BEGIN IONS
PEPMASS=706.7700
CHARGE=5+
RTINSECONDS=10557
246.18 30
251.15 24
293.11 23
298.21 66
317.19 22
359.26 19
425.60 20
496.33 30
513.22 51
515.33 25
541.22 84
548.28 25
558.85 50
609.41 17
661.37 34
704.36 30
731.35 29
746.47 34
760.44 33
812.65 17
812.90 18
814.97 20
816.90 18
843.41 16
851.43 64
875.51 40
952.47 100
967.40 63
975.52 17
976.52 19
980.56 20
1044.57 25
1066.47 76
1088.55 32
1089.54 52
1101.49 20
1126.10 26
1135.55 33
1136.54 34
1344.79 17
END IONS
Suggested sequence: LVSGMQHPGSAGGVYETTQHFIDIKEHLHIVK picked at isotope +1
Conf.: fairly high, 90%
Runners-up: none
Modified residues: none
Molecular formula: C158H246N44O46S
Intensity explained: 22%
Bonds covered: 11 of 31
Peak identities: y2 at 246.18, y3 at 359.26, y4 at 496.33, y9++ at 558.85, y5 at 609.41, y6 at 746.47, y13++ at 814.97, y7 at 875.51, y17++ at 1044.57, y18++ at 1126.10, y11 at 1344.79

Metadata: The biological source of the sample is Homo sapiens. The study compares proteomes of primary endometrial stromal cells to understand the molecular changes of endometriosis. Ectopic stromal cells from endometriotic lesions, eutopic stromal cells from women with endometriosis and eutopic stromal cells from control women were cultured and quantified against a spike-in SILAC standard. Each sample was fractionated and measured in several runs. Sample details: material: eutopic endometrial stromal cells; method: SILAC spike-in standard, Q Exactive LC-MS/MS. Proteolytic enzyme: trypsin. MS2 fragmentation method: HCD.